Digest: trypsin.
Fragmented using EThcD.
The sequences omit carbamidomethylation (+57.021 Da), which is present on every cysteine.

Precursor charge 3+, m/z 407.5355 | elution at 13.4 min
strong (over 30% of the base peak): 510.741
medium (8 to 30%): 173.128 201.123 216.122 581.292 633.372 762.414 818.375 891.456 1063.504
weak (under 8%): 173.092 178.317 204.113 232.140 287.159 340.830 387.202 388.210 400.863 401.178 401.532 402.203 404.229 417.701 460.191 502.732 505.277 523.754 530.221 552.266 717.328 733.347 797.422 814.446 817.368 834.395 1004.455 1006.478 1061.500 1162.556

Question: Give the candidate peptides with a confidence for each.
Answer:
1) TVWTKEEDGR (0.99)

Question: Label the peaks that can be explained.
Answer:
173.13: a2
201.12: b2
216.12: z2
232.14: y2
340.83: y8^3+
387.20: b3
401.53: parent-H2O^3+
404.23: c3
417.70: y7^2+
460.19: z4
502.73: z8^2+
505.28: c4
510.74: y8^2+
552.27: z9^2+
633.37: c5
717.33: z6
733.35: y6
762.41: c6
817.37: y7-NH3
818.38: z7
834.40: y7
891.46: c7
1004.46: z8
1006.48: c8
1063.50: c9